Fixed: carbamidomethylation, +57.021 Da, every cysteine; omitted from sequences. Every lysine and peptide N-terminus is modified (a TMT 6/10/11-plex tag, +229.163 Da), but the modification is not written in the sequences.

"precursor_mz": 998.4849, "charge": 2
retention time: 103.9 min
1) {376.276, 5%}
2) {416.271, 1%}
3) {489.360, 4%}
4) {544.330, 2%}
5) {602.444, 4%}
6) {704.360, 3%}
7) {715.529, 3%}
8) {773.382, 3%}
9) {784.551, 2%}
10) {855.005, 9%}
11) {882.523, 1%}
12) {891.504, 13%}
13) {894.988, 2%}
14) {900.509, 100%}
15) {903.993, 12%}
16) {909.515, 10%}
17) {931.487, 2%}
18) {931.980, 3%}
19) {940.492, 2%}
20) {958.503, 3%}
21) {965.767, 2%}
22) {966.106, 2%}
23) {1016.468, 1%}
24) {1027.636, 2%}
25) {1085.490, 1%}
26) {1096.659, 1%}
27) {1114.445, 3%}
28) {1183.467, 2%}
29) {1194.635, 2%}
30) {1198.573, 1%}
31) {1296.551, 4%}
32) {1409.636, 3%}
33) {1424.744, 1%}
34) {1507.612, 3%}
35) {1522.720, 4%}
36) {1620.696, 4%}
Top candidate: SVQCS(+79.97)NES(+79.97)IILK 99%
PTMs: phosphorylation on S5 and phosphorylation on S8
Chemical formula: C73[13C]8H142N18[15N]2O31P2S
Explained intensity: 25%
Bonds covered: 8 of 11
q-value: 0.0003
Precursor neutral mass: 1994.955 Da
Order not fixed by the main ion series: S1-V2, S5-E7
Peaks accounted for:
  376.276 y1
  489.360 y2
  602.444 y3
  715.529 y4
  882.523 y5
  416.271 b2
  544.330 b3
  704.360 b4
  1114.445 b7
  1507.612 b10
  1620.696 b11
  784.551 y5-H3PO4
  1027.636 y7-H3PO4
  1194.635 y8-H3PO4
  773.382 b5-H3PO4
  1016.468 b7-H3PO4
  1183.467 b8-H3PO4
  1296.551 b9-H3PO4
  1409.636 b10-H3PO4
  1522.720 b11-H3PO4

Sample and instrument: Sample: Plasmodium falciparum 3D7. The peptides come from proteins digested with trypsin. Instrument and fragmentation method: Orbitrap Eclipse, CID.